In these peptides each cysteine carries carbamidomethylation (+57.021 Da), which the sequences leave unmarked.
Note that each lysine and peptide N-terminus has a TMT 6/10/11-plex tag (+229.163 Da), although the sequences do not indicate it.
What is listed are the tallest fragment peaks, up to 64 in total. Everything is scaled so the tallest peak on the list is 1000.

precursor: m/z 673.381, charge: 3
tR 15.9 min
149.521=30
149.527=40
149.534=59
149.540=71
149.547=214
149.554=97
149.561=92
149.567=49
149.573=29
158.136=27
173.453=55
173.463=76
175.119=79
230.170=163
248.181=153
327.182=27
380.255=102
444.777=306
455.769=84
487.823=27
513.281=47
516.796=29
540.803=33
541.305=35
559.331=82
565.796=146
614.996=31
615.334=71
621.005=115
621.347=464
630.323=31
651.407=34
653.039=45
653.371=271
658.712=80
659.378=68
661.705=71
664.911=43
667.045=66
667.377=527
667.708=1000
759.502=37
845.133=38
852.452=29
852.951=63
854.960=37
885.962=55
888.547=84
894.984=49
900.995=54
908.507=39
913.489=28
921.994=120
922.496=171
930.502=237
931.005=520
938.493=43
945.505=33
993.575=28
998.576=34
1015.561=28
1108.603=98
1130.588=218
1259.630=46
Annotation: [(175.119, "y1"), (230.170, "whole tag"), (380.255, "y4^2"), (444.777, "y5^2"), (565.796, "b5^2"), (630.323, "b6^2"), (667.377, "precursor-H2O^3"), (667.708, "precursor-NH3^3"), (759.502, "y4"), (888.547, "y5"), (1015.561, "b4"), (1130.588, "b5"), (1259.630, "b6")]
Call: NKYEDEINKR plus a sodium ion in place of a proton (+21.982 Da), site not determined (very weak, 25%)

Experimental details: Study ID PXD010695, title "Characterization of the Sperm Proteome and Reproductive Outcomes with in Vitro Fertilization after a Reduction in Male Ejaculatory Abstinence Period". Biological source: Homo sapiens. Sample details: material: sperm from semen; clinical group: normal. Peptides were generated by digestion with trypsin. The instrument was Orbitrap Fusion, and the fragmentation method was HCD.